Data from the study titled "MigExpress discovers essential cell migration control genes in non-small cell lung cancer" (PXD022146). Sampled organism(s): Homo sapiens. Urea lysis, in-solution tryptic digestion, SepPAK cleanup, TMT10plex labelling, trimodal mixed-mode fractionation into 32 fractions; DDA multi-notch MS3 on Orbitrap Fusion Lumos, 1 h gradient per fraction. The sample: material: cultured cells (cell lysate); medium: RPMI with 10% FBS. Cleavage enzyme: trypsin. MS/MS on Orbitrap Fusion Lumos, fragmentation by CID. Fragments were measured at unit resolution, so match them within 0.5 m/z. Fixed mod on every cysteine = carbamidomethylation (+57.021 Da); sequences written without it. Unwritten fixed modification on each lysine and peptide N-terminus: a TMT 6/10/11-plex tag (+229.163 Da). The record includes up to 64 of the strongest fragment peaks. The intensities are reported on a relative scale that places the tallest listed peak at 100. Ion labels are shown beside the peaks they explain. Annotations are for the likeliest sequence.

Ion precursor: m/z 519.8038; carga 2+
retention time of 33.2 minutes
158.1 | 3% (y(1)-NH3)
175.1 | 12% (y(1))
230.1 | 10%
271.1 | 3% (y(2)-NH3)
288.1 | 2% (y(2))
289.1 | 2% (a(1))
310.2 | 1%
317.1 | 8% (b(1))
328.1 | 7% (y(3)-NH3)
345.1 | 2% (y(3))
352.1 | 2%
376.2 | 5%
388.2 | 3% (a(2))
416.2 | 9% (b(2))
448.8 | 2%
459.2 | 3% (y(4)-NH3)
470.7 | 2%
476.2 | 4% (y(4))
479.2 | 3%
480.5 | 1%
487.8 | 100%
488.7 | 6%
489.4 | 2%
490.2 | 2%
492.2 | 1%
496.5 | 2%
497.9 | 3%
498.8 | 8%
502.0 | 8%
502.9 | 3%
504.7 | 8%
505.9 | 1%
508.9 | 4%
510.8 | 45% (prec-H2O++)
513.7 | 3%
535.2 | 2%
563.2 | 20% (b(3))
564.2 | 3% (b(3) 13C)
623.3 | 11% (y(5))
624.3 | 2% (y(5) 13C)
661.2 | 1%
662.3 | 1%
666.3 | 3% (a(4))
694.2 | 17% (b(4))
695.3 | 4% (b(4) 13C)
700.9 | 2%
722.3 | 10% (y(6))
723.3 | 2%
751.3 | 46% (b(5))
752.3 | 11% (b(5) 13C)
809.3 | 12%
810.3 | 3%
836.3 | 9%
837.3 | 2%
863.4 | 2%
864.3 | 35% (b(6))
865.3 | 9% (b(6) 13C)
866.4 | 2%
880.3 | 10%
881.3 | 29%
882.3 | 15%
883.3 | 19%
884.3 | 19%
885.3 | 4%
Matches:
1. SVFMGLR, 0.99
Elemental formula: C44[13C]4H80N11[15N]O11S | Monoisotopic mass: 1037.5895 Da | Bond coverage: 6 of 6 | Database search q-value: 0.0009